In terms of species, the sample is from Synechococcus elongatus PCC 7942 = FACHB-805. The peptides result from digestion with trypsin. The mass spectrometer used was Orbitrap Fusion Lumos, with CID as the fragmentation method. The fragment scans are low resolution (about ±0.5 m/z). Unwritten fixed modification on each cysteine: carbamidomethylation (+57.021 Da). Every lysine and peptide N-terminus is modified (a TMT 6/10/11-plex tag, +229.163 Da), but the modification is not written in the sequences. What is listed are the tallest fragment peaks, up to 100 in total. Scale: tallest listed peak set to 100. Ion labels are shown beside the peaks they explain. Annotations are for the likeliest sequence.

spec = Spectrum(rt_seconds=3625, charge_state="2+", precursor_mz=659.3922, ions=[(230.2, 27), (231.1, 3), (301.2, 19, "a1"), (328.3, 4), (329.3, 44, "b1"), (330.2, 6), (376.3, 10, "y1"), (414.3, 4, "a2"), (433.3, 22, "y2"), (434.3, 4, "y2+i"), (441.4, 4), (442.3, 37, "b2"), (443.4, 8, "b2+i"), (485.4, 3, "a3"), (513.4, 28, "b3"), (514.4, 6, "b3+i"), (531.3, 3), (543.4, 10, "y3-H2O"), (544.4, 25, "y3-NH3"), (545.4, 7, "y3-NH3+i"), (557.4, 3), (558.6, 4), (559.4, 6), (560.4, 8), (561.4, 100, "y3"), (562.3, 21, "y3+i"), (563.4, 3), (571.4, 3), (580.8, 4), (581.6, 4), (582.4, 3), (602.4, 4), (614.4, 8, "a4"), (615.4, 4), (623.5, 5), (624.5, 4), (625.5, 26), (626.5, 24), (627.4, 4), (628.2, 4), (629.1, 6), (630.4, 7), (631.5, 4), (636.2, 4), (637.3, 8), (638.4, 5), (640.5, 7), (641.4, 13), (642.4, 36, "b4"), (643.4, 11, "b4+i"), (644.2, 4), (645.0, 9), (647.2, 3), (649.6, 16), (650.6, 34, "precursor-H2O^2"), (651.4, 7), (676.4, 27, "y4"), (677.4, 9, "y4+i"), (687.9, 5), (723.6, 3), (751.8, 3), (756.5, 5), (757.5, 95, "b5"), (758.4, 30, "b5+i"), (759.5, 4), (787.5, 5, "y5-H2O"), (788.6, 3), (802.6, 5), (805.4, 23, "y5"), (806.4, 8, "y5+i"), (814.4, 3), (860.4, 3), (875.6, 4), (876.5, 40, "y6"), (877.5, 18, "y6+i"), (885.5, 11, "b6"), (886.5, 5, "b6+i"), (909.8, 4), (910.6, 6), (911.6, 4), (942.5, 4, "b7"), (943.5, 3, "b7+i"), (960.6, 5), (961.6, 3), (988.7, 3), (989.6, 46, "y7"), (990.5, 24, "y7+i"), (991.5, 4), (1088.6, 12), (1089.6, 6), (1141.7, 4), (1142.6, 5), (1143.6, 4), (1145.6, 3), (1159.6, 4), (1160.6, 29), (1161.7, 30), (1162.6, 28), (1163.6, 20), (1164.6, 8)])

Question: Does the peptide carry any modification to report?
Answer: No modification to report.

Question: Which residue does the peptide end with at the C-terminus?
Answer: Residue: lysine (K).

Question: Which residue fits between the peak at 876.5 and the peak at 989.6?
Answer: The spacing of 113.1 matches leucine or isoleucine (L/I), whose residue mass is 113.1.

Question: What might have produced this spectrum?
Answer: VLAEDQGK
Conf.: 99%

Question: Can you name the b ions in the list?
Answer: b1, b2, b3, b4, b5, b6 and b7.

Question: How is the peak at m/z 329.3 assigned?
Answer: The peak at m/z 329.3 is b1: the first residue (V), charge 1+.

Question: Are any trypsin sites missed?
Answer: It has none.